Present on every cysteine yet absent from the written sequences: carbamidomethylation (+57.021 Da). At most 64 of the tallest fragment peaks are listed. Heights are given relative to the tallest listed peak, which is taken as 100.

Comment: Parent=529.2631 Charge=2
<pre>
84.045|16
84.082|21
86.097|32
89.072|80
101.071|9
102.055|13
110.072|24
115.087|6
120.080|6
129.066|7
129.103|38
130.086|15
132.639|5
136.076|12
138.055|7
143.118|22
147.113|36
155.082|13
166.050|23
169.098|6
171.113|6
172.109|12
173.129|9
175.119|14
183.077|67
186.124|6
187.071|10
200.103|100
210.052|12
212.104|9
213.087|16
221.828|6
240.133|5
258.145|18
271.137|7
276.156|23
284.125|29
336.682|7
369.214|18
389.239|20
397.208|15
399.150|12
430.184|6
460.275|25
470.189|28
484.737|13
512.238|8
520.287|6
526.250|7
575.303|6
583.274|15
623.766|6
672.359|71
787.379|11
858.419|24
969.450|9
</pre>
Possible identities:
1) AQADPDAIEK (99%)
Elemental formula: C44H72N12O18
Source protein: Vesicle-fusing ATPase (nsf-1, Q94392)
Position in protein: 540-549
Taxon: Caenorhabditis elegans
Neutral mass: 1056.512 Da
Order taken from the database: A1-Q2
Fragment assignments: 200.103 b(2), 672.359 y(6), 183.077 b(2)-NH3, 129.103 y(1)-H2O, 147.113 y(1), 86.097 immonium L/I, 284.125 int. ADP, 460.275 y(4), 858.419 y(8), 276.156 y(2), 84.082 immonium K-NH3, 389.239 y(3), 258.145 y(2)-H2O, 84.045 immonium E-H2O, 213.087 int. DP, 130.086 y(1)-NH3, 397.208 int. PDAI, 102.055 immonium E, 484.737 y(9)-H2O^2, 172.109 a(2), 399.150 int. ADPD, 787.379 y(7), 187.071 int. AD, 101.071 immonium Q, 969.450 y(9)-NH3, 336.682 y(6)^2, 526.250 int. PDAIE, 271.137 b(3), 575.303 y(5)

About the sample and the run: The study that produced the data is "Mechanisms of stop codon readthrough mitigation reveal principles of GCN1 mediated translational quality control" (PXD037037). Organisms in this study: Caenorhabditis elegans and Homo sapiens. Digestion protease: trypsin. The measurements used Q Exactive HF as the mass spectrometer and HCD for fragmentation.